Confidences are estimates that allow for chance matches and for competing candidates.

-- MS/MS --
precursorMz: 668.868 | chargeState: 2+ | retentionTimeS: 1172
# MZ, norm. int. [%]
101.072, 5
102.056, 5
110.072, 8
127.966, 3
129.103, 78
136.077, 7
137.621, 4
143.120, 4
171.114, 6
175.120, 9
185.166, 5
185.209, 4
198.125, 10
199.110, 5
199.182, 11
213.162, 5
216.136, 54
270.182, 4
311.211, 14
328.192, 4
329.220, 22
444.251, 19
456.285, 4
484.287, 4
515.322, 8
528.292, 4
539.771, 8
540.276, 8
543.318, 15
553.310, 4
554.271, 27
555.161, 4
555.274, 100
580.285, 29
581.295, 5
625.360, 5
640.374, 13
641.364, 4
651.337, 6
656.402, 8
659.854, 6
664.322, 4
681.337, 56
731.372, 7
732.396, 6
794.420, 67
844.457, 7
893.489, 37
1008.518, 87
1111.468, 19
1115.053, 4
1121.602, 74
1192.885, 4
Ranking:
- SKIDVLTGAYNR [0.99]
Modifications: none
Chemical formula: C58H97N17O19
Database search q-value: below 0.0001
Neutral mass: 1335.721 Da
Annotated peaks: Y immonium = 136.077; y1 = 175.120; internal-VL-CO = 185.166; b2-H2O = 198.125; b2-NH3 = 199.110; internal-VL = 213.162; b2 = 216.136; b3-H2O = 311.211; internal-IDV = 328.192; b3 = 329.220; b4 = 444.251; internal-KIDV = 456.285; a5 = 515.322; b5 = 543.318; y5 = 580.285; y11²⁺ = 625.360; b6 = 656.402; y6 = 681.337; y7 = 794.420; y8 = 893.489; y9 = 1008.518; y10 = 1121.602

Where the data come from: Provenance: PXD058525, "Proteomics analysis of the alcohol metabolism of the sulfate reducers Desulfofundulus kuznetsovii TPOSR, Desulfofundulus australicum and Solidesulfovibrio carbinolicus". Sample details: material: cells; genotype: wild type; treatment: electron donor: ethanol; dose: 20 mM; medium: sulfate basal medium with cobalt and vitamin B12; time: mid-exponential phase. Protein cleavage by trypsin. The peptide ions were fragmented by HCD; the mass spectrometer was Orbitrap Exploris 480.